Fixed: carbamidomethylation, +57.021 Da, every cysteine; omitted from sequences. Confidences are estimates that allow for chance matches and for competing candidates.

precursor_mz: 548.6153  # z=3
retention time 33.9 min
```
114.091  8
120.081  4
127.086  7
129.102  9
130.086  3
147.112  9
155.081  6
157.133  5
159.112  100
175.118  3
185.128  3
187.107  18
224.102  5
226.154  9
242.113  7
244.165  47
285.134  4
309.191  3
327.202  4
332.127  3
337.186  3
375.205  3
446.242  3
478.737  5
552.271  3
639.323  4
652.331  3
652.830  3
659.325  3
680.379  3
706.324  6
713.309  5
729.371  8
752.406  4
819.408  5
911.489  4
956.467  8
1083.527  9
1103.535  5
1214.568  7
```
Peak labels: immonium F 120.08, GP-CO internal 127.09, y1-H2O 129.10, y1-NH3 130.09, y1 147.11, GP internal 155.08, a2 159.11, b2 187.11, GPS-H2O internal 224.10, y2-H2O 226.15, GPS internal 242.11, y2 244.17, FH internal 285.13, MEA internal 332.13, y3 375.21, y4 446.24, y8++ 478.74, y9++ 552.27, y11++ 652.33, y11++ 13C 652.83, y6 706.32, y13++ 729.37, y7 819.41, y8 956.47, y9 1103.54
Peptide matches:
1. SVGPSLFHLMEAMPK	0.99
Mods: none | Elemental formula: C74H118N18O20S2 | Calculated monoisotopic mass: 1642.8211 Da | Precursor mass error: +1.8 ppm | Matched intensity: 81% | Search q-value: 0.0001 | Protein match: Glutamate--tRNA ligase (gltX, B5Y7R0) | Residues: 443-457 | Organism: Coprothermobacter proteolyticus

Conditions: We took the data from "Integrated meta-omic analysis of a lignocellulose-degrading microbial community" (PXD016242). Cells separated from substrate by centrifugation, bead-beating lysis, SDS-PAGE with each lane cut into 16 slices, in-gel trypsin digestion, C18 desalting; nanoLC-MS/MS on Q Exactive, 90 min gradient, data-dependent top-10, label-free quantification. The sample: organism: SEM1b microbial consortium (Ruminiclostridium thermocellum, Coprothermobacter proteolyticus, Methanothermobacter thermautotrophicus and others); material: cells from culture; medium: spruce cellulose medium; time: 18 h. Protease for the digest: trypsin. The spectra come from Q Exactive, and fragmentation was by HCD.